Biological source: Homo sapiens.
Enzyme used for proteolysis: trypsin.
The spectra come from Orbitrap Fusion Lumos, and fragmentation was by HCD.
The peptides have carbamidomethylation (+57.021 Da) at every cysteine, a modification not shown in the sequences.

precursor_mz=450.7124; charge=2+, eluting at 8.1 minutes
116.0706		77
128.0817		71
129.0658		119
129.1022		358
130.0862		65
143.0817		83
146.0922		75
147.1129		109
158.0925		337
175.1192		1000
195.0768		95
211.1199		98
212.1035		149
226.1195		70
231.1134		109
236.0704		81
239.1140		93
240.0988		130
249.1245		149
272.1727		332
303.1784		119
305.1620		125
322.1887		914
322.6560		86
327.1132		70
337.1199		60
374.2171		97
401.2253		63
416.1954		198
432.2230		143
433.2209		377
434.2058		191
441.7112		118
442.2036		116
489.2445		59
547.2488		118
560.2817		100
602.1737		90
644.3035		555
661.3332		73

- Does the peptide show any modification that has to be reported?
  None to report.

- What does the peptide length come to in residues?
  7 residues long.

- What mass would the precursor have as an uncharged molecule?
  899.410 Da, obtained as 2 × (m/z − 1.00728).

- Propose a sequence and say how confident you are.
  QQPDEQR
Assignment confidence: confident, 99%
Competing matches: none in contention

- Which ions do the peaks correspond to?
  175.12 is y(1)+, 644.30 is y(5)+, 158.09 is y(1)-NH3+, 432.22 is y(3)+, 240.10 is b(2)-NH3+, 303.18 is y(2)+, 547.25 is y(4)+, 441.71 is precursor-H2O++, 442.20 is precursor-NH3++, 239.11 is b(2)-H2O+, 322.66 is y(5)++

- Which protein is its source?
  Heterogeneous nuclear ribonucleoprotein L (HNRNPL, P14866), residues 20 to 26.

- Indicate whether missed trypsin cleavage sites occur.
  No, none.